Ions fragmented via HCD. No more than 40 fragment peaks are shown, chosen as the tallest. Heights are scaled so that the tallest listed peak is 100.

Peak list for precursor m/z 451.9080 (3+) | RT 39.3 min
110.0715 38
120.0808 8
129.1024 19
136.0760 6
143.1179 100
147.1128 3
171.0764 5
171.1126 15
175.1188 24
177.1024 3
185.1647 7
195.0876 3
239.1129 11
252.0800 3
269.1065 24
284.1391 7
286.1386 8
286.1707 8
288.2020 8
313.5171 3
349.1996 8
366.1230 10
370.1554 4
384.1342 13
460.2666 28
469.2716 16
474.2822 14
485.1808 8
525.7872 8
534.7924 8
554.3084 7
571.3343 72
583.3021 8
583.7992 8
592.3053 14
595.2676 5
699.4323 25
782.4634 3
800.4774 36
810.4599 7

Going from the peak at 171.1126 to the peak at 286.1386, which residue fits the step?
That is a gap of 115.0260, so it matches aspartate (D) (residue mass 115.0269).

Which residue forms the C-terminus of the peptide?
Arginine (R).

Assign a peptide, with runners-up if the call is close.
GLDMHTKPWIR, probability 99%

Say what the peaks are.
imm H = 110.0715, a2 = 143.1179, b2 = 171.1126, y1 = 175.1188, HT internal = 239.1129, MH internal = 269.1065, PW internal = 284.1391, b3 = 286.1386, y4++ = 286.1707, y2 = 288.2020, MHT internal = 370.1554, DMH internal = 384.1342, y7-H2O++ = 460.2666, y7++ = 469.2716, y3 = 474.2822, DMHT internal = 485.1808, y8-H2O++ = 525.7872, y8++ = 534.7924, y4-NH3 = 554.3084, y4 = 571.3343, y9-H2O++ = 583.3021, y9-H2O++ 13C = 583.7992, y9++ = 592.3053, y5 = 699.4323, y6-H2O = 782.4634, y6 = 800.4774

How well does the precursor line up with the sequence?
Calculated m/z: 451.9081; error: -0.1 ppm.

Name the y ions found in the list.
y1, y2, y3, y4, y5, y6, y7, y8 and y9.

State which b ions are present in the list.
b2 and b3.

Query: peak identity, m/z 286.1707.
The signal at m/z 286.1707 is annotated y4++: the last 4 residues (PWIR), charge 2+.